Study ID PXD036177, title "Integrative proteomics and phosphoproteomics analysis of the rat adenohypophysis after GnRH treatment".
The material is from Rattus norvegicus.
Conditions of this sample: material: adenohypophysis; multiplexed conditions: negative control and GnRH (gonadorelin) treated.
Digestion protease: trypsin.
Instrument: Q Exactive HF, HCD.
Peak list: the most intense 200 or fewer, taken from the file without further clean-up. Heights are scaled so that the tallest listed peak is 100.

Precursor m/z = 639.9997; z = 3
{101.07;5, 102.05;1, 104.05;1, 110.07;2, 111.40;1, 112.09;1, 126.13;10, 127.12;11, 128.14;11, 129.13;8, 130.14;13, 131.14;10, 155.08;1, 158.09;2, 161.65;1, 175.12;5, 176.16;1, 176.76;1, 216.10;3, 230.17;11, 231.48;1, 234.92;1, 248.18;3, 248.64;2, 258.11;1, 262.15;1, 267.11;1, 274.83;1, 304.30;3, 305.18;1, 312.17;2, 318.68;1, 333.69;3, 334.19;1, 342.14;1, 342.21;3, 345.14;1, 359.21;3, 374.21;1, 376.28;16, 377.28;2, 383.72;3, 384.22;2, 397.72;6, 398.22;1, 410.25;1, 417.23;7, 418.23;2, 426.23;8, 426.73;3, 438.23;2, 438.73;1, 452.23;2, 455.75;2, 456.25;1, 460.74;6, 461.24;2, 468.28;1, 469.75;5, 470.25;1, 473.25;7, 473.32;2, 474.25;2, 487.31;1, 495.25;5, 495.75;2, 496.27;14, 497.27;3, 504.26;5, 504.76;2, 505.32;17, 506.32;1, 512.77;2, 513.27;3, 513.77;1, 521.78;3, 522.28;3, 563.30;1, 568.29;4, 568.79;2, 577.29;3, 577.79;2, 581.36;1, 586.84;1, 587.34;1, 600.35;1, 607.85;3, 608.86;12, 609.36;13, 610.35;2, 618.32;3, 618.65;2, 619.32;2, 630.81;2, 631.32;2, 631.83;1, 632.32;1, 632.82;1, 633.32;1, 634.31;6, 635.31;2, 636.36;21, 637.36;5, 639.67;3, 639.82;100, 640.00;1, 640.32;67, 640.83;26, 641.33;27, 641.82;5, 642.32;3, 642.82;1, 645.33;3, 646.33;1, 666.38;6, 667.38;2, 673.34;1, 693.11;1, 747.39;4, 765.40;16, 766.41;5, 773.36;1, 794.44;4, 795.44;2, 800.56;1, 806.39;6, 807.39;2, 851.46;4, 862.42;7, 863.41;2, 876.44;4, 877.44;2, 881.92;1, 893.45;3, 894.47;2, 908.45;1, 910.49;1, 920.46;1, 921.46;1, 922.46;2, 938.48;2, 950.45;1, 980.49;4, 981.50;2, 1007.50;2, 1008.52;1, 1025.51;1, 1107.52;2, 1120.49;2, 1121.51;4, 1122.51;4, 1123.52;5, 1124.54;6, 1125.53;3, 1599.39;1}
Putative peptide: [TMT6plex]-EHLGQGSSQEMEK[TMT6plex] (near certain, 99%)
Modified residues: a TMT 6/10/11-plex tag on the N-terminus and a TMT 6/10/11-plex tag on K13
Calculated mass: 1916.9668 Da
Error: +5.5 ppm
Explained intensity: 47%
Bond coverage: 12 of 12
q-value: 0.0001
Observed mass: 1916.977 Da
Order not shown by the fragments: none
Fragment matches: 101.07 immonium Q, 102.05 immonium E, 104.05 immonium M, 110.07 immonium H, 126.13 reporter ion, 127.12 reporter ion, 128.14 reporter ion, 129.13 reporter ion, 130.14 reporter ion, 131.14 reporter ion, 216.10 int. SQ, 230.17 tag ion, 248.64 b2^2+, 258.11 int. QE, 305.18 b3^2+, 318.68 y3^2+, 333.69 b4^2+, 334.19 b4^2+ M+1, 345.14 int. SQE, 359.21 b1, 376.28 y1, 377.28 y1 M+1, 397.72 b5^2+, 398.22 b5^2+ M+1, 417.23 b6-H2O^2+, 426.23 b6^2+, 426.73 b6^2+ M+1, 438.23 y5-H2O^2+, 438.73 y5-H2O^2+ M+1, 460.74 b7-H2O^2+, 461.24 b7-H2O^2+ M+1, 468.28 a2, 469.75 b7^2+, 470.25 b7^2+ M+1, 487.31 y2-H2O, 496.27 b2, 497.27 b2 M+1, 504.26 b8-H2O^2+, 504.76 b8-H2O^2+ M+1, 505.32 y2, 506.32 y2 M+1, 513.27 b8^2+, 513.77 b8^2+ M+1, 568.29 b9-H2O^2+, 568.79 b9-H2O^2+ M+1, 577.29 b9^2+, 577.79 b9^2+ M+1, 581.36 a3, 609.36 b3, 636.36 y3, 637.36 y3 M+1, 640.00 p^3+, 641.82 b10^2+, 642.32 b10^2+ M+1, 642.82 b10^2+ M+2, 666.38 b4, 667.38 b4 M+1, 747.39 y4-H2O, 765.40 y4, 766.41 y4 M+1, 794.44 b5, 851.46 b6, 876.44 y5-NH3, 877.44 y5-NH3 M+1, 893.45 y5, 894.47 y5 M+1, 910.49 a7, 920.46 b7-H2O, 921.46 b7-H2O M+1, 938.48 b7, 980.49 y6, 1007.50 b8-H2O, 1025.51 b8, 1107.52 y8-NH3, 1124.54 y8